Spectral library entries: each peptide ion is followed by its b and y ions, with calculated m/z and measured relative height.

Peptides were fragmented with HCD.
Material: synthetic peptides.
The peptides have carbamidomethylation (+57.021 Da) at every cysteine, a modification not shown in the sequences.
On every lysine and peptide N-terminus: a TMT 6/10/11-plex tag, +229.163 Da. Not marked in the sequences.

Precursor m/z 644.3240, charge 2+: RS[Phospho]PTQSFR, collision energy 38
175.119  69% y1; 322.187  12% y2; 386.271  47% b1; 409.219  15% y3; 537.278  9% y4
638.326  4% y5; 735.378  100% y6

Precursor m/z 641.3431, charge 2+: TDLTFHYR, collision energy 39
175.119  100% y1; 331.218  35% b1; 338.182  19% y2; 446.245  84% b2; 472.756  31% b6++
475.241  13% y3; 554.287  6% b7++; 559.329  24% b3; 622.310  11% y4; 660.377  69% b4
723.357  17% y5; 807.445  96% b5; 836.441  74% y6; 944.504  27% b6; 951.468  21% y7

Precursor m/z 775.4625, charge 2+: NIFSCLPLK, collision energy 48
344.213  100% b1; 376.276  41% y1; 457.297  41% b2; 489.360  8% y2; 586.413  35% y3
604.366  23% b3; 691.398  14% b4; 699.497  5% y4; 851.428  11% b5; 946.559  1% y6
964.512  3% b6

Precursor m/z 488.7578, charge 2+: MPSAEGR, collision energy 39
175.119  30% y1; 232.140  81% y2; 308.656  3% y6++; 361.211  65% b1; 432.220  3% y4
458.263  2% b2; 519.252  8% y5; 545.295  17% b3; 616.305  100% y6; 745.375  30% b5
802.397  12% b6

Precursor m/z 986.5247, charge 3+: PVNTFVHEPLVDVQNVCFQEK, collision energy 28
376.276  27% y1; 505.318  16% y2; 512.792  45% b7++; 577.314  92% b8++; 625.840  25% b9++
633.377  22% y3; 682.382  52% b10++; 731.916  33% b11++; 780.445  22% y4; 788.450  10% b5
789.430  100% b12++; 838.964  39% b13++; 887.519  40% b6; 902.993  54% b14++; 940.476  73% y5
960.015  51% b15++; 1009.549  50% b16++; 1024.578  21% b7; 1039.544  25% y6; 1153.620  86% b8
1281.646  31% y8; 1380.714  12% y9; 1495.741  20% y10; 1804.947  7% y13

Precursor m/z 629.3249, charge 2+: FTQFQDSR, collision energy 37
175.119  14% y1; 262.151  100% y2; 377.178  4% y3; 377.239  14% b1; 478.286  11% b2
505.237  2% y4; 606.345  23% b3; 652.305  3% y5; 753.413  10% b4; 780.363  3% y6
881.411  11% y7; 996.499  25% b6